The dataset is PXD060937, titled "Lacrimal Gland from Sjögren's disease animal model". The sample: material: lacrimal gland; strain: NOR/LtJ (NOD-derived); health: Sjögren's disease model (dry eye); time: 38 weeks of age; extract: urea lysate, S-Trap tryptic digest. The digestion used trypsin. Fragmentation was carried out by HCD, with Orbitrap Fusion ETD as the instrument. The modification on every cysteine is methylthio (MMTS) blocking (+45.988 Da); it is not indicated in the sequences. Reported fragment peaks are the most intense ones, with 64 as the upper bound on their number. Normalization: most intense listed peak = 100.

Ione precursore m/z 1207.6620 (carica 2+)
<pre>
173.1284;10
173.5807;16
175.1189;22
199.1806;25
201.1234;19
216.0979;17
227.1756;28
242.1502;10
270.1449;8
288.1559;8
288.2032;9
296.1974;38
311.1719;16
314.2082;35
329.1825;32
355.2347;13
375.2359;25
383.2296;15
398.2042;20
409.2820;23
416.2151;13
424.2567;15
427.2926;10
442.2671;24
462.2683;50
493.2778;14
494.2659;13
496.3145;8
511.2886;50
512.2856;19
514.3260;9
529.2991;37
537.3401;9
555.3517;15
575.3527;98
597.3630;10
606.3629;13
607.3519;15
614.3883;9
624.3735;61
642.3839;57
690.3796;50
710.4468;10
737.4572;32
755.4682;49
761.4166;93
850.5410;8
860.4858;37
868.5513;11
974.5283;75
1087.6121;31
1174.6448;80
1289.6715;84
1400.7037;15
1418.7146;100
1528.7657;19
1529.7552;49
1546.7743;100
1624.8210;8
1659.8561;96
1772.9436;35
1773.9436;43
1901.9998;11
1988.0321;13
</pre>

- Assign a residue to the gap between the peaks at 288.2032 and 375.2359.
  Subtraction gives 87.0327, which matches the residue mass of serine (S) (87.0320).

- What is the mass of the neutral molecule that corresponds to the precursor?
  From (m/z − 1.00728) × 2 we get 2413.309 Da.

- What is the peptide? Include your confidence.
  #1 IISLSQLLQEDSLNVADLSSLR - secure, 99%

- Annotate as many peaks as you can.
  173.13  int(IS-CO)
175.12  y1
199.18  a2
201.12  int(IS)
216.10  int(SQ)
227.18  b2
242.15  int(QL)
270.14  int(SLS-H2O)
288.16  int(SLS)
288.20  y2
296.20  b3-H2O
311.17  int(LSQ-H2O)
314.21  b3
329.18  int(LSQ)
355.23  int(QLL)
375.24  y3
409.28  b4-H2O
416.22  int(SLSQ)
427.29  b4
442.27  int(LSQL)
462.27  y4
496.31  b5-H2O
514.33  b5
575.35  y5
614.39  a6
624.37  b6-H2O
642.38  b6
690.38  y6
737.46  b7-H2O
755.47  b7
761.42  y7
850.54  b8-H2O
860.49  y8
868.55  b8
974.53  y9
1087.61  y10
1174.64  y11
1289.67  y12
1400.70  y13-H2O
1418.71  y13
1528.77  y14-H2O
1529.76  y14-NH3
1546.77  y14
1659.86  y15
1772.94  y16
1773.94  y16 isotope
1988.03  y18